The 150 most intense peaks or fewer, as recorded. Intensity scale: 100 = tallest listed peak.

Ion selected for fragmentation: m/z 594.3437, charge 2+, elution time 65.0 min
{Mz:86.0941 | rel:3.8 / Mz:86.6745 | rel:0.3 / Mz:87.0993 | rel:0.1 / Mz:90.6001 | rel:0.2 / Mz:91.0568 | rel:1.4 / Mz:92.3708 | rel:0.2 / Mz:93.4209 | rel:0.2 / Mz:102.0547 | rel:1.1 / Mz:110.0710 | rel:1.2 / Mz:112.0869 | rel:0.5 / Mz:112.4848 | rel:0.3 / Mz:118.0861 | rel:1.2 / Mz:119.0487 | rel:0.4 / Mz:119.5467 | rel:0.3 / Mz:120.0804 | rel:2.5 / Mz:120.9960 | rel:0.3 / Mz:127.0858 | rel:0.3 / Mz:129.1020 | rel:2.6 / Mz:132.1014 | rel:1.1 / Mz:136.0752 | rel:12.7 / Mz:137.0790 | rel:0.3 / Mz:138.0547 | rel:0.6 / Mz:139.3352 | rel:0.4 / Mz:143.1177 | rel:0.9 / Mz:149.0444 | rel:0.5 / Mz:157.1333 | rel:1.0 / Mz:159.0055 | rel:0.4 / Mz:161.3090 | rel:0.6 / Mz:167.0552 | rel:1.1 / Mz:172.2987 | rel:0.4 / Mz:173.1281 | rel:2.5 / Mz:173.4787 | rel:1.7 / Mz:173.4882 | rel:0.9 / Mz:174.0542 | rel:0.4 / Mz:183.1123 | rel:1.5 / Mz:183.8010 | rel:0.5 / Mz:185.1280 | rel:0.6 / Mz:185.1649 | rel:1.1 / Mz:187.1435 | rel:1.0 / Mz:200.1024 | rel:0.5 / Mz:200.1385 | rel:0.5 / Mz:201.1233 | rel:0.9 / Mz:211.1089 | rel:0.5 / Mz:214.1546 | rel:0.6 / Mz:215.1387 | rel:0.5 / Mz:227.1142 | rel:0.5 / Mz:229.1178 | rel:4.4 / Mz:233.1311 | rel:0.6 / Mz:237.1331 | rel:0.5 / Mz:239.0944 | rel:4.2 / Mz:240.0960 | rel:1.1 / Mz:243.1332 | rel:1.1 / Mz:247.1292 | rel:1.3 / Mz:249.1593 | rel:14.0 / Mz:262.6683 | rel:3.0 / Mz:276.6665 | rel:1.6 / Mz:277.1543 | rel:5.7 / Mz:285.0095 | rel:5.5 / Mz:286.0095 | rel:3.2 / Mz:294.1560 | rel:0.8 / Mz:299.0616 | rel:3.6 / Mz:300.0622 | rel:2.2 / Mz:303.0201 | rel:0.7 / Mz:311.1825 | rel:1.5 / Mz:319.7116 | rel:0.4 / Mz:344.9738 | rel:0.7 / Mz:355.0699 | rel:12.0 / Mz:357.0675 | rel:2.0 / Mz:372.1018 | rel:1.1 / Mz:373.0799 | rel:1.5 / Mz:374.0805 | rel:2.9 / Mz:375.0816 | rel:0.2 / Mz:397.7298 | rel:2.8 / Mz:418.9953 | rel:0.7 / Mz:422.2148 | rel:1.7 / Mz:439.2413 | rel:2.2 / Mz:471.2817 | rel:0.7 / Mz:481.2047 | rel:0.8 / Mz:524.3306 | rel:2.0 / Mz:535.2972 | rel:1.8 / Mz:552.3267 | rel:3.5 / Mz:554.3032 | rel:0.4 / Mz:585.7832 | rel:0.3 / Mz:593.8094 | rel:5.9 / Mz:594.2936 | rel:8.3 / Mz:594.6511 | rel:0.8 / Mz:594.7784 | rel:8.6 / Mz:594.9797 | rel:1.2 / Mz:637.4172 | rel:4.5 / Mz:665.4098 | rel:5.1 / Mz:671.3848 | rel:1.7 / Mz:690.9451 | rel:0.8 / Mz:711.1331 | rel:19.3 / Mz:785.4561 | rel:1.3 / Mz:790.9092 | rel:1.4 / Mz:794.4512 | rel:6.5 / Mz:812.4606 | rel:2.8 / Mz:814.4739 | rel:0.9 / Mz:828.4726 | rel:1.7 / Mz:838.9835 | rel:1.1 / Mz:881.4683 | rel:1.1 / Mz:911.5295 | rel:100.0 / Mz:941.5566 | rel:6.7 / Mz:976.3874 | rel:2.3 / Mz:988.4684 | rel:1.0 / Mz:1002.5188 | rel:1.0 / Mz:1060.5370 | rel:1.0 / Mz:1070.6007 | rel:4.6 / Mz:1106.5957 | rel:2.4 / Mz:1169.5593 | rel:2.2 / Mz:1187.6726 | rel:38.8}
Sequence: YIPGRQIIEV (0.90)
PTMs: none
Monoisotopic mass: 1186.6710 Da
Share of listed intensity explained: 55%
Organism: Homo sapiens
Measured neutral mass: 1186.673 Da
Fragment matches:
y8: 911.53
precursor: 1187.67
a2: 249.16
imm Y: 136.08
b8: 941.56
b2: 277.15
PGRQII internal: 665.41
b9: 1070.60
y2-H2O: 229.12
PGRQI internal: 552.33
PGRQ internal: 439.24
b7: 828.47
PGR internal: 311.18
y2: 247.13
y1: 118.09
imm E: 102.05
IE internal: 243.13
y7: 814.47
b8(2+): 471.28
IE-CO internal: 215.14
imm R-NH3: 112.09
imm Y 13C: 137.08

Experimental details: Sample organism: Homo sapiens. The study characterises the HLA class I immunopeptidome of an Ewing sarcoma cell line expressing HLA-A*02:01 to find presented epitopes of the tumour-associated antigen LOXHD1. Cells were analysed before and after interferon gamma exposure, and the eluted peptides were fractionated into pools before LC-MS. Recorded for this sample: run type: fraction series; strain: SK-N-MC expressing HLA-A*02:01; material: cells; health: Ewing sarcoma; treatment: untreated; extract: HLA class I peptides (bb7.2 immunoprecipitation); fraction: 2. Which protease was used? None; the peptides were measured undigested. Acquisition was done on Orbitrap Fusion.